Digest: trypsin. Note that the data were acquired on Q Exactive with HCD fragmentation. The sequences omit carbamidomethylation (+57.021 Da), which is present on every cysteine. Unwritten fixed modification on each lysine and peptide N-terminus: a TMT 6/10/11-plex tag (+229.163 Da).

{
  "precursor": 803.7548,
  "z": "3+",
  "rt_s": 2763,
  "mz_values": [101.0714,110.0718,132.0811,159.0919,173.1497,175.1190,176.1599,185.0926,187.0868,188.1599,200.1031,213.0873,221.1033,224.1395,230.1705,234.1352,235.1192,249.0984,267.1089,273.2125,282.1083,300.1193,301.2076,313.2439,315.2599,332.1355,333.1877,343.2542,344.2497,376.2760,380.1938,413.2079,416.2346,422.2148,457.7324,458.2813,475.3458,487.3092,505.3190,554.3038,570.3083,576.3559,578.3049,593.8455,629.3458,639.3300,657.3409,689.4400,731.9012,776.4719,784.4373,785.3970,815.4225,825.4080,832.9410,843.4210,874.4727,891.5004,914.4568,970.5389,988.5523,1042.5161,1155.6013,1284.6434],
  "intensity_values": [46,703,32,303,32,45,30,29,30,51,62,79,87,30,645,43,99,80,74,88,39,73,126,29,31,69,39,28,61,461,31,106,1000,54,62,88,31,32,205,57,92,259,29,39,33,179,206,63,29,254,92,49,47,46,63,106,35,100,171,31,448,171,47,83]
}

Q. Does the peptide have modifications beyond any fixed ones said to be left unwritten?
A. None to report.

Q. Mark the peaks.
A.
416.23  b2
110.07  imm H
230.17  intact tag
376.28  y1
988.55  y7
159.09  imm W
576.36  y3
776.47  y5
657.34  b5
505.32  y2
639.33  b5-H2O
914.46  b7
1042.52  b8
301.21  b1
843.42  b6
891.50  y6
235.12  int HP
570.31  b4
273.21  a1
1284.64  b10
249.10  int EH-H2O
213.09  int DP
267.11  int EH
300.12  int PDS
689.44  y4
200.10  int AQ
554.30  y8-H2O 2+
815.42  a6
1155.60  b9
101.07  imm Q
825.41  b6-H2O
282.11  int PDS-H2O
874.47  y6-NH3
629.35  a5
487.31  y2-H2O
380.19  int LEH
970.54  y7-H2O
185.09  int DP-CO

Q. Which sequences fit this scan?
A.
  ADPGSWAQLEHPDSLAEK 99%

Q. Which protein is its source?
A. Integrin beta-1-binding protein 2 (Itgb1bp2, Q9R000), residues 296 to 313.

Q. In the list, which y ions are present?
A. y1, y2, y3, y4, y5, y6 and y7.

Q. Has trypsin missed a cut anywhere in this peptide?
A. Zero missed sites.